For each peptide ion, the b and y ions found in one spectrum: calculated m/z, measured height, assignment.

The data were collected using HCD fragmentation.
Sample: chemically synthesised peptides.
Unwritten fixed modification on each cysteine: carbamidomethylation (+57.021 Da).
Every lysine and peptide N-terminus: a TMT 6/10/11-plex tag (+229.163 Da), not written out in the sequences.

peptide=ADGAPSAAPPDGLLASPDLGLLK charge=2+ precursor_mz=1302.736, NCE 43
m_z = 301.207, I = 200, ann = b1
m_z = 376.276, I = 620, ann = y1
m_z = 416.234, I = 740, ann = b2
m_z = 473.256, I = 650, ann = b3
m_z = 489.360, I = 370, ann = y2
m_z = 544.293, I = 1000, ann = b4
m_z = 602.444, I = 120, ann = y3
m_z = 641.346, I = 110, ann = b5
m_z = 659.465, I = 250, ann = y4
m_z = 728.378, I = 460, ann = b6
m_z = 772.549, I = 340, ann = y5
m_z = 799.415, I = 560, ann = b7
m_z = 868.014, I = 20, ann = y15++
m_z = 870.452, I = 380, ann = b8
m_z = 887.576, I = 50, ann = y6
m_z = 967.505, I = 10, ann = b9
m_z = 984.629, I = 280, ann = y7
m_z = 1071.661, I = 120, ann = y8
m_z = 1142.698, I = 80, ann = y9
m_z = 1179.584, I = 30, ann = b11
m_z = 1255.782, I = 30, ann = y10
m_z = 1349.690, I = 20, ann = b13
m_z = 1425.888, I = 20, ann = y12

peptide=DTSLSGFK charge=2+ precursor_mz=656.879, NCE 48
m_z = 345.197, I = 1000, ann = b1
m_z = 376.276, I = 230, ann = y1
m_z = 446.245, I = 430, ann = b2
m_z = 523.344, I = 50, ann = y2
m_z = 533.277, I = 460, ann = b3
m_z = 580.366, I = 70, ann = y3
m_z = 646.361, I = 110, ann = b4
m_z = 667.398, I = 70, ann = y4
m_z = 733.393, I = 60, ann = b5
m_z = 780.482, I = 10, ann = y5
m_z = 790.414, I = 40, ann = b6

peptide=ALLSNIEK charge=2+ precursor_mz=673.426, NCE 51
m_z = 301.207, I = 1000, ann = b1
m_z = 376.276, I = 140, ann = y1
m_z = 414.291, I = 490, ann = b2
m_z = 505.318, I = 70, ann = y2
m_z = 527.375, I = 180, ann = b3
m_z = 614.407, I = 100, ann = b4
m_z = 618.402, I = 20, ann = y3
m_z = 728.450, I = 60, ann = b5
m_z = 732.445, I = 10, ann = y4
m_z = 819.477, I = 10, ann = y5

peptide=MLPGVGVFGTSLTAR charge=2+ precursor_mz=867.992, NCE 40
m_z = 175.119, I = 180, ann = y1
m_z = 246.156, I = 40, ann = y2
m_z = 347.204, I = 30, ann = y3
m_z = 361.211, I = 1000, ann = b1
m_z = 460.288, I = 30, ann = y4
m_z = 474.295, I = 370, ann = b2
m_z = 547.320, I = 40, ann = y5
m_z = 628.369, I = 90, ann = b4
m_z = 631.349, I = 10, ann = y13++
m_z = 648.367, I = 20, ann = y6
m_z = 705.389, I = 60, ann = y7
m_z = 727.437, I = 60, ann = b5
m_z = 784.459, I = 150, ann = b6
m_z = 852.457, I = 80, ann = y8
m_z = 883.527, I = 100, ann = b7
m_z = 951.526, I = 30, ann = y9
m_z = 1008.547, I = 110, ann = y10
m_z = 1030.596, I = 20, ann = b8
m_z = 1087.617, I = 20, ann = b9
m_z = 1107.616, I = 30, ann = y11
m_z = 1164.637, I = 70, ann = y12
m_z = 1261.690, I = 420, ann = y13
m_z = 1374.774, I = 80, ann = y14

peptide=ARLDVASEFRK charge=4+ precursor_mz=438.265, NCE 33
m_z = 229.158, I = 70, ann = b2++
m_z = 266.692, I = 10, ann = y2++
m_z = 301.207, I = 20, ann = b1
m_z = 340.226, I = 1000, ann = y3++
m_z = 343.213, I = 690, ann = b4++
m_z = 376.276, I = 180, ann = y1
m_z = 392.748, I = 50, ann = b5++
m_z = 404.748, I = 20, ann = y4++
m_z = 428.266, I = 100, ann = b6++
m_z = 448.264, I = 150, ann = y5++
m_z = 458.928, I = 40, ann = b10+++
m_z = 471.782, I = 180, ann = b7++
m_z = 483.782, I = 310, ann = y6++
m_z = 533.316, I = 490, ann = y7++
m_z = 536.303, I = 580, ann = b8++
m_z = 590.830, I = 80, ann = y8++
m_z = 609.838, I = 30, ann = b9++
m_z = 647.372, I = 30, ann = y9++

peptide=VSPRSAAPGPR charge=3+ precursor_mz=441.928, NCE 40
m_z = 175.119, I = 970, ann = y1
m_z = 213.627, I = 210, ann = y4++
m_z = 272.172, I = 260, ann = y2
m_z = 329.193, I = 220, ann = y3
m_z = 329.239, I = 380, ann = b1
m_z = 335.216, I = 270, ann = b4++
m_z = 378.732, I = 70, ann = b5++
m_z = 414.250, I = 140, ann = b6++
m_z = 416.271, I = 740, ann = b2
m_z = 426.246, I = 1000, ann = y4
m_z = 449.769, I = 560, ann = b7++
m_z = 454.757, I = 130, ann = y9++
m_z = 497.283, I = 260, ann = y5
m_z = 498.295, I = 280, ann = b8++
m_z = 526.806, I = 520, ann = b9++
m_z = 568.320, I = 260, ann = y6
m_z = 655.352, I = 500, ann = y7
m_z = 898.531, I = 70, ann = b7

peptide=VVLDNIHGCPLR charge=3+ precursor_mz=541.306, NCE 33
m_z = 175.119, I = 180, ann = y1
m_z = 288.203, I = 10, ann = y2
m_z = 329.239, I = 120, ann = b1
m_z = 370.187, I = 610, ann = y6++
m_z = 385.256, I = 110, ann = y3
m_z = 426.729, I = 20, ann = y7++
m_z = 428.307, I = 150, ann = b2
m_z = 483.751, I = 50, ann = y8++
m_z = 510.806, I = 90, ann = b7++
m_z = 539.316, I = 60, ann = b8++
m_z = 545.286, I = 140, ann = y4
m_z = 602.308, I = 1000, ann = y5
m_z = 619.332, I = 140, ann = b9++
m_z = 647.340, I = 50, ann = y11++
m_z = 656.418, I = 530, ann = b4
m_z = 667.858, I = 10, ann = b10++
m_z = 724.400, I = 20, ann = b11++
m_z = 739.367, I = 670, ann = y6
m_z = 770.461, I = 900, ann = b5
m_z = 852.451, I = 40, ann = y7
m_z = 883.545, I = 390, ann = b6
m_z = 966.494, I = 20, ann = y8
m_z = 1081.521, I = 10, ann = y9